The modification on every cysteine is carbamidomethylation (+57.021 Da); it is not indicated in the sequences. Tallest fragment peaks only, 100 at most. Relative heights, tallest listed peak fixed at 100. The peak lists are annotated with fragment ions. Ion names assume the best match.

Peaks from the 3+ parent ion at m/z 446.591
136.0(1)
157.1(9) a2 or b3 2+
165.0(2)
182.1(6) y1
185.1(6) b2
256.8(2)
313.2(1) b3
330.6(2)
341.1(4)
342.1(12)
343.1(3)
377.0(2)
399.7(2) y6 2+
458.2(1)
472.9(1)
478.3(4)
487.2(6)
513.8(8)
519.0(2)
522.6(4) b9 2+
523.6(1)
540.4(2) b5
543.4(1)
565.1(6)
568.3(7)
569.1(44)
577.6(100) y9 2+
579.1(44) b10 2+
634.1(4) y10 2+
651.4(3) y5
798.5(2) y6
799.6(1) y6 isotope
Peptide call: AIQKVFARQ(deam)IY [0.95]
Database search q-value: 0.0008
From protein: Enolase 1-1 (eno101, P40370)
Measured neutral mass: 1336.751 Da

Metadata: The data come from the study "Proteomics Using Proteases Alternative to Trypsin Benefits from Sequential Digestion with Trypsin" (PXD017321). Organism of origin: Schizosaccharomyces pombe OY26. Experimental condition: strain: oy26; material: whole cell lysate; extract: in-gel digest with AspN. enzyme=Asp-N. Spectra were acquired by CID fragmentation; the instrument was LTQ Orbitrap Elite. Low-resolution MS/MS; allow 0.5 m/z on fragment masses.